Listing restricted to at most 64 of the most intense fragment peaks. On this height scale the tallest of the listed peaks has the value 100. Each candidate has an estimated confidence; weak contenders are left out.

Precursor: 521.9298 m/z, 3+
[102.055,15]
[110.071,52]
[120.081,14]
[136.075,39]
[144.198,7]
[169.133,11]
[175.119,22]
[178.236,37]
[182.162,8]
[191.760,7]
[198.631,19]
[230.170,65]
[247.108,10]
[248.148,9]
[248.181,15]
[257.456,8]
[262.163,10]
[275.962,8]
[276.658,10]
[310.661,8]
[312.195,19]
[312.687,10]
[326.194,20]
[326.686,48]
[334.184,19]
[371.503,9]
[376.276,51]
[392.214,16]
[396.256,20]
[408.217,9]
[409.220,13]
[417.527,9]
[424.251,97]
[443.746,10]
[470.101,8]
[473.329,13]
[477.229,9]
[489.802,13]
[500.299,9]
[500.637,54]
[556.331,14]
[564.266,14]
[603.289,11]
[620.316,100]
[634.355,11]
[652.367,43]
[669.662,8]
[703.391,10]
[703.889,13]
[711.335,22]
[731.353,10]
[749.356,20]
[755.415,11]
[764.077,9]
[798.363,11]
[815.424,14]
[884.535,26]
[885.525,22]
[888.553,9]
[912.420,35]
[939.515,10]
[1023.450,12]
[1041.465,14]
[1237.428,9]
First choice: [TMT6plex]-GHVEYEPNFSR
Estimated confidence: very strong
Other candidates: none found
Modifications: a TMT 6/10/11-plex tag on the N-terminus | Error: -0.3 ppm | Matched intensity: 53% | Backbone bonds with an ion: 7 of 10 | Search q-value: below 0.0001 | Protein match: Gamma-glutamyltransferase 5 (GGT5, A0ABI7ZKF8) | Protein positions: 512-522 | Organism: Felis catus | Precursor neutral mass: 1562.768 Da | Residues the ladder does not order: G1-H2, P7-N8, F9-S10
Peak assignments:
  102.055 imm(E)
  110.071 imm(H)
  120.081 imm(F)
  136.075 imm(Y)
  175.119 y(1)
  230.170 intact tag
  262.163 b(3)++
  310.661 y(5)++
  326.686 b(4)++
  396.256 a(2)
  408.217 b(5)++
  409.220 y(3)
  424.251 b(2)
  603.289 y(5)-NH3
  620.316 y(5)
  634.355 b(4)-H2O
  652.367 b(4)
  731.353 y(6)-H2O
  749.356 y(6)
  815.424 b(5)
  912.420 y(7)
  1023.450 y(8)-H2O
  1041.465 y(8)

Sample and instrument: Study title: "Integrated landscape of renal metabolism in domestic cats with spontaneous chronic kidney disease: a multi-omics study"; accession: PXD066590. Source organism: Felis catus. Sample conditions: material: kidney medulla. The sample was digested using trypsin. Spectrometer: Orbitrap Fusion Lumos.